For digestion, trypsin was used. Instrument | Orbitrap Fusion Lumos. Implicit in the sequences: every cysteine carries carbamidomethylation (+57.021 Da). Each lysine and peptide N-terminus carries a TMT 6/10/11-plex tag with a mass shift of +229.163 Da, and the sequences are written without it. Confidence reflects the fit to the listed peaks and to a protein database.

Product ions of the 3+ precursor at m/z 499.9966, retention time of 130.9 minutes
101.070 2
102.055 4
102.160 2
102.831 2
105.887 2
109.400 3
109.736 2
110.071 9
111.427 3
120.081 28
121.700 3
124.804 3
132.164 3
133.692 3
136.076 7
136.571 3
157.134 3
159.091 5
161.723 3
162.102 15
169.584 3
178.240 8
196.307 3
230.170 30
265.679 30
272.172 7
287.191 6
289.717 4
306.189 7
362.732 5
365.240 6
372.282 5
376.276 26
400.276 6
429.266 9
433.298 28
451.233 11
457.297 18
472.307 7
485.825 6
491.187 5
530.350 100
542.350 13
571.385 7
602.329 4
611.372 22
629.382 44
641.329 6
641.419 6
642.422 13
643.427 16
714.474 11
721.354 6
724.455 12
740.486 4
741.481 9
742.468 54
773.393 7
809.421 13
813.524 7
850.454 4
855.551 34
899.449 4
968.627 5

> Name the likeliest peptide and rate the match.
AAGISLLIPGK
Estimated confidence: 0.99
Alternative assignments: n/a

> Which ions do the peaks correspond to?
230.170 is tag ion, 265.679 is y3^2, 376.276 is y1, 429.266 is b3, 433.298 is y2, 530.350 is y3, 542.350 is b4, 611.372 is b5-H2O, 629.382 is b5, 714.474 is a6, 724.455 is b6-H2O, 742.468 is b6, 855.551 is b7, 968.627 is b8

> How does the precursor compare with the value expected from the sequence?
The error is -1.1 ppm relative to the theoretical m/z of 499.9971.

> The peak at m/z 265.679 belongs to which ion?
m/z 265.679 is due to y3^2, that is, the last 3 residues (PGK), charge 2+.